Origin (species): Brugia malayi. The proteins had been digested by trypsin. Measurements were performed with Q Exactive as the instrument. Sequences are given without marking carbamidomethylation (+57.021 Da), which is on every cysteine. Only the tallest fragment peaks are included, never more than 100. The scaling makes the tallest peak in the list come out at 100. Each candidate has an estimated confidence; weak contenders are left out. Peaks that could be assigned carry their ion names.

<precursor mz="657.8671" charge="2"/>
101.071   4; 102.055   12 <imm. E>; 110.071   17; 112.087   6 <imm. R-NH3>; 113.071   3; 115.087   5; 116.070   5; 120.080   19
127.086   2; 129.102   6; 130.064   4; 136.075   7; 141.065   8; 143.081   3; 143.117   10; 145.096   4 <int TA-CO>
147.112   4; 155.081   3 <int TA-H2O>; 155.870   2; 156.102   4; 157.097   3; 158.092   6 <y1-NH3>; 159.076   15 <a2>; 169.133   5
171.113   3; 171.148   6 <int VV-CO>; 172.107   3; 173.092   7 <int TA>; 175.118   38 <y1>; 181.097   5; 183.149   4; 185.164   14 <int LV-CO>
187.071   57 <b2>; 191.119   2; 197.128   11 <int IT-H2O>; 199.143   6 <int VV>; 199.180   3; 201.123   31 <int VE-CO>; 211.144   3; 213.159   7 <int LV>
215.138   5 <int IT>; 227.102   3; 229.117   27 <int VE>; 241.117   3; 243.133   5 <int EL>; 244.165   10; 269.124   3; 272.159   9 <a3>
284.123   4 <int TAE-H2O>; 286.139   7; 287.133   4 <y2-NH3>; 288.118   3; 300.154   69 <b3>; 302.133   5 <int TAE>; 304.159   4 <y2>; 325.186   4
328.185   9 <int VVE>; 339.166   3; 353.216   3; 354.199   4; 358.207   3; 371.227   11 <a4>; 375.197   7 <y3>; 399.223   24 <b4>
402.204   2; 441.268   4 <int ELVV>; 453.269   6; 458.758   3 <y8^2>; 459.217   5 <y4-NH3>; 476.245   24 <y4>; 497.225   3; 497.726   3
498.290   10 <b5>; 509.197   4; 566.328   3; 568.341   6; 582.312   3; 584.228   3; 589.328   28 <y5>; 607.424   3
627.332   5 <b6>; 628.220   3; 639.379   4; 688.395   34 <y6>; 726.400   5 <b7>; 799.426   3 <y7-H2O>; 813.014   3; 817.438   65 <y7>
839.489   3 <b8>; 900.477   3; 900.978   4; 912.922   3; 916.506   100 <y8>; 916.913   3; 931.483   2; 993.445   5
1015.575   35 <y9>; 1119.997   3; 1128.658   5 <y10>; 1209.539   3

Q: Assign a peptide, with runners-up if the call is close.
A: {"GELVVEVITAER": "confident, 99%"}